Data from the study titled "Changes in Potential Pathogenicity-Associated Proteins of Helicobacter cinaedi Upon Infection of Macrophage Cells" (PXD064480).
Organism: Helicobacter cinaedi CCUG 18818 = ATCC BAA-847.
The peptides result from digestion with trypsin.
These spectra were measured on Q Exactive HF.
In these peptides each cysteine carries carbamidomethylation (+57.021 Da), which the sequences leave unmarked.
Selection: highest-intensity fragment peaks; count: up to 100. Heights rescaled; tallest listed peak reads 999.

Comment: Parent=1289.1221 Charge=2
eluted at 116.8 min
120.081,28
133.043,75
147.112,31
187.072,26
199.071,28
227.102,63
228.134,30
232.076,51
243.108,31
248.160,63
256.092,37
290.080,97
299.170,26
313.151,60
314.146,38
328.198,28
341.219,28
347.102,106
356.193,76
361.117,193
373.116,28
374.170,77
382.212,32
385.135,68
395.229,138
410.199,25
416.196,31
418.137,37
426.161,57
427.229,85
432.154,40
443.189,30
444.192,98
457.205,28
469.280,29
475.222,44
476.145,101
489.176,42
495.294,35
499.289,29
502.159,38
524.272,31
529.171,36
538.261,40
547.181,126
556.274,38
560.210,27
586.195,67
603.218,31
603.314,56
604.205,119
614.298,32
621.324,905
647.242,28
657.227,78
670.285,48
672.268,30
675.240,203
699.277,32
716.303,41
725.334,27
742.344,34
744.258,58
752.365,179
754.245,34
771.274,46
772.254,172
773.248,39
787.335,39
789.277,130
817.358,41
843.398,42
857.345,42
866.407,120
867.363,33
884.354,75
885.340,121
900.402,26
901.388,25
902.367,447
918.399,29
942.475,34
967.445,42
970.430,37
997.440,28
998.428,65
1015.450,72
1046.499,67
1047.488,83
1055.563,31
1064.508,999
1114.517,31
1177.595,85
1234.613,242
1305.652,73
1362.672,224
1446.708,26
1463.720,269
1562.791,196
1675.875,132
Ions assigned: [(147.112, "y1"), (248.160, "y2"), (395.229, "y3"), (524.272, "y4"), (621.324, "y5"), (752.365, "y6"), (866.407, "y7"), (1064.508, "y9"), (1177.595, "y10"), (1234.613, "y11"), (1305.652, "y12"), (1362.672, "y13"), (1463.720, "y14"), (1562.791, "y15"), (1675.875, "y16"), (187.072, "b2"), (347.102, "b3"), (476.145, "b4"), (547.181, "b5"), (604.205, "b6"), (675.240, "b7"), (789.277, "b8"), (902.367, "b9"), (1015.450, "b10"), (1114.517, "b11"), (603.314, "y5-H2O"), (1046.499, "y9-H2O"), (1047.488, "y9-NH3"), (529.171, "b5-H2O"), (586.195, "b6-H2O"), (657.227, "b7-H2O"), (771.274, "b8-H2O"), (772.254, "b8-NH3"), (884.354, "b9-H2O"), (885.340, "b9-NH3"), (997.440, "b10-H2O"), (998.428, "b10-NH3"), (647.242, "a7"), (227.102, "PE internal"), (228.134, "NI internal"), (232.076, "AC internal"), (243.108, "GAN internal"), (290.080, "CE internal"), (299.170, "ANI internal"), (313.151, "PTN internal"), (314.146, "AGAN internal"), (341.219, "NII internal"), (356.193, "GANI internal"), (361.117, "ACE internal"), (374.170, "PEF internal"), (418.137, "CEAG internal"), (432.154, "ACEA internal"), (444.192, "PTNM internal"), (475.222, "PEFT internal"), (670.285, "PTNMPE internal"), (120.081, "immonium F"), (133.043, "immonium C(cam)")]
Suggested sequence: DACEAGANIIVTGAGLPTNMPEFTK
Reliability: 0.99
Next best: n/a
PTMs: only the fixed ones
Intensity explained: 82%
Cleavages seen: 22 of 24
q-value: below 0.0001
Protein's organism: Helicobacter cinaedi
Stretches of unproven order: D1-A2, P17-T18